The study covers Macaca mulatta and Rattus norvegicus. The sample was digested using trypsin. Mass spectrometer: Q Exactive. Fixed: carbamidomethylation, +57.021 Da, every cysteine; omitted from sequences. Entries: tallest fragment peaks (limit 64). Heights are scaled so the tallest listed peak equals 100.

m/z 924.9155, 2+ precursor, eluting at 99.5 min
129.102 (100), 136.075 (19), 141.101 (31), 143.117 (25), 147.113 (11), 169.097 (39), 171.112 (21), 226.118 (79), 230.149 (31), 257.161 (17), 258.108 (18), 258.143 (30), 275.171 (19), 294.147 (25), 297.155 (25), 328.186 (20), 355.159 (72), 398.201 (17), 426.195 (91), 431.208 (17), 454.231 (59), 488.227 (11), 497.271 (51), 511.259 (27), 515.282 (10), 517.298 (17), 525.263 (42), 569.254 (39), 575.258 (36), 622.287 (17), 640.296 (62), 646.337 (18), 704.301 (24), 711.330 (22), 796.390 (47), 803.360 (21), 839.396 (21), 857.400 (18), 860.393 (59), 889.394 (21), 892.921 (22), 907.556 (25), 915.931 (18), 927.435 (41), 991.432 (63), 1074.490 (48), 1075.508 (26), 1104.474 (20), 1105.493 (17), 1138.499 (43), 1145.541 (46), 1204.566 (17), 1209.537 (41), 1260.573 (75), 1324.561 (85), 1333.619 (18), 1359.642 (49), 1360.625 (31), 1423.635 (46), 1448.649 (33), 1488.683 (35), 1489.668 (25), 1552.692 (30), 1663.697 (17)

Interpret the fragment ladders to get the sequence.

The precursor, m/z 924.9155 with charge state 2+, has neutral mass 1847.816 Da.

The y-ion series, read from the C-terminus, with a start of 19.018 (water plus a proton):
y1 147.113: +128.095 = K
y2 294.147: +147.034 = M(+15.99)
y3 431.208: +137.061 = H
y4 488.227: +57.019 = G
y5 575.258: +87.031 = S
y6 704.301: +129.043 = E
y7 803.360: +99.059 = V
y8 860.393: +57.033 = G
y9 991.432: +131.039 = M
y10 1138.499: +147.067 = F
y11 1209.537: +71.038 = A
y12 1324.561: +115.024 = D
y13 1423.635: +99.074 = V
y14 1552.692: +129.057 = E
Between the last y ion and the whole peptide (MH+): 296.13 = residues not identified by this step

The b series is read from the N-terminus and starts from a proton (1.007):
b2 169.097: +168.090 = a gap consistent with A + P
b3 297.155: +128.058 = Q
b4 426.195: +129.040 = E
b5 525.263: +99.068 = V
b6 640.296: +115.033 = D
b7 711.330: +71.034 = A
b? 1145.541: +434.211 = residues not identified by this step

The steps fix [gap 168.090]QEVDAFMGVESGHM[Oxidation]K, where a mass stands for residues that they leave open.

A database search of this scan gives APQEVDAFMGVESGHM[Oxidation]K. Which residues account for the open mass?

168.090 Da is AP, whose residues add up to 168.090.
Calculated mass 1847.818 Da; observed 1847.816 Da.

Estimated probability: 0.99
Labelled peaks: 129.102 = y1-H2O, 141.101 = a2, 147.113 = y1, 169.097 = b2, 226.118 = internal PQ, 230.149 = y2-CH4SO, 258.108 = internal QE, 294.147 = y2, 297.155 = b3, 355.159 = internal PQE, 398.201 = a4, 426.195 = b4, 431.208 = y3, 454.231 = internal PQEV, 488.227 = y4, 497.271 = a5, 511.259 = y5-CH4SO, 525.263 = b5, 569.254 = internal PQEVD, 575.258 = y5, 622.287 = b6-H2O, 640.296 = b6, 704.301 = y6, 711.330 = b7, 796.390 = y8-CH4SO, 803.360 = y7, 857.400 = y16-CH4SO^2+, 860.393 = y8, 889.394 = y16^2+, 892.921 = precursor-CH4SO^2+, 927.435 = y9-CH4SO, 991.432 = y9, 1138.499 = y10, 1145.541 = b11, 1209.537 = y11, 1260.573 = y12-CH4SO, 1324.561 = y12, 1359.642 = y13-CH4SO, 1423.635 = y13, 1488.683 = y14-CH4SO, 1552.692 = y14, 1663.697 = y15-NH3